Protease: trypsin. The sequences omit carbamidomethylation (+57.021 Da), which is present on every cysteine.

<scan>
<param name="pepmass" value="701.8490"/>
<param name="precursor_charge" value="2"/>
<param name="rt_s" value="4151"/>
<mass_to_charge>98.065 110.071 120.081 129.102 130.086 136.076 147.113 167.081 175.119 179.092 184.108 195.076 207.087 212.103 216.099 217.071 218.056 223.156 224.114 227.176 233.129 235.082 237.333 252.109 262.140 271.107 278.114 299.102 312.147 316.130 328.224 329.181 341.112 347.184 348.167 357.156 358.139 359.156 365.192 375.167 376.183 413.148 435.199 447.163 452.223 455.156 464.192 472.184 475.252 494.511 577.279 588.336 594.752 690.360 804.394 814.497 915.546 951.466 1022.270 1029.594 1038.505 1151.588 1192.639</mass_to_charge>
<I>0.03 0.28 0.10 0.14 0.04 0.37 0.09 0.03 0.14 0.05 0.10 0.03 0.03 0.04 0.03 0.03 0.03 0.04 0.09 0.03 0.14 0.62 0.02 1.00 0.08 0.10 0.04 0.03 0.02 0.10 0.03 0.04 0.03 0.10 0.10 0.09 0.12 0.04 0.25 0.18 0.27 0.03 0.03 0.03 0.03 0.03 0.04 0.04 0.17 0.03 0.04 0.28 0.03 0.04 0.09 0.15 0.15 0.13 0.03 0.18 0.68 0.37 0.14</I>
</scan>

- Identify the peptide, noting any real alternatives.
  {"NHLSFNLLCER": "confident, 99%"}

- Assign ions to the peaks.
  110.071 [immonium H], 120.081 [immonium F], 175.119 [y1], 224.114 [a2], 227.176 [internal LL], 235.082 [b2-NH3], 252.109 [b2], 347.184 [b3-H2O], 348.167 [b3-NH3], 365.192 [b3], 435.199 [b4-NH3], 447.163 [y3-NH3], 452.223 [b4], 464.192 [y3], 577.279 [y4], 690.360 [y5], 951.466 [y7], 1038.505 [y8], 1151.588 [y9]

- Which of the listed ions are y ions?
  y1, y3, y4, y5, y7, y8 and y9.